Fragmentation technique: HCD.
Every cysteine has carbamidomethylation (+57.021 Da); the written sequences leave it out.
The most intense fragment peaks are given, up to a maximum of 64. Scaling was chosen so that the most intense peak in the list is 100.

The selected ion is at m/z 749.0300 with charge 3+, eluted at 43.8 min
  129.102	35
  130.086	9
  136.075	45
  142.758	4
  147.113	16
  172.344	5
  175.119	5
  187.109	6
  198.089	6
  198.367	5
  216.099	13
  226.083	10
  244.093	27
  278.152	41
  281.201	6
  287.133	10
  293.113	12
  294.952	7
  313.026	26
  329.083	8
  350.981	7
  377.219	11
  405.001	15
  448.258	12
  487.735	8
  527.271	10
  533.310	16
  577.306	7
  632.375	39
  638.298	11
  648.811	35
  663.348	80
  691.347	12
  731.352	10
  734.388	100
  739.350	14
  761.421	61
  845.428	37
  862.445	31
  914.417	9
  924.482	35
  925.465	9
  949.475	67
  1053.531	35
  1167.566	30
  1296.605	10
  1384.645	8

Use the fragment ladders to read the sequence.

A precursor at m/z 749.0300 with charge 3+ means a neutral mass of 2244.068 Da.

y series, read from the C-terminus, starting from water plus a proton (19.018):
y1 147.113: +128.095 = K
y2 278.152: +131.039 = M
y3 377.219: +99.067 = V
y4 448.258: +71.039 = A
y6 663.348: +215.090 = possibly N + T, or Q + S
y7 734.388: +71.040 = A
y8 862.445: +128.057 = Q
y9 949.475: +87.030 = S
From the last y ion to the whole peptide (MH+): 1295.60 = a gap (residues unknown)

Reading the b ions from the N-terminus, with a proton (1.007) as the start:
b? 533.310: +532.303 = a gap (residues unknown)
b? 632.375: +99.065 = V
b? 761.421: +129.046 = E
b? 924.482: +163.061 = Y
b? 1053.531: +129.049 = E
b? 1167.566: +114.035 = N
b? 1296.605: +129.039 = E

Together the steps give [532.303]VEYENESQA[215.090]AVMK, with each open stretch written as its mass.

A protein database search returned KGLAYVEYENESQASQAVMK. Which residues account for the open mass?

KGLAY weighs 532.301, for the gap of 532.303.
SQ weighs 215.091, for the gap of 215.090.
The whole peptide comes to 2244.073 Da, against 2244.068 measured.

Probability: 0.99
Interpreted peaks: 129.102 y1-H2O | 130.086 y1-NH3 | 136.075 imm. Y | 147.113 y1 | 198.089 internal SQ-H2O | 216.099 internal SQ | 226.083 internal EN-H2O | 244.093 internal EN | 278.152 y2 | 281.201 b3-H2O | 287.133 internal SQA | 293.113 internal EY | 377.219 y3 | 448.258 y4 | 527.271 b9++ | 533.310 b5 | 632.375 b6 | 648.811 b11++ | 663.348 y6 | 734.388 y7 | 761.421 b7 | 845.428 y8-NH3 | 862.445 y8 | 924.482 b8 | 949.475 y9 | 1053.531 b9 | 1167.566 b10 | 1296.605 b11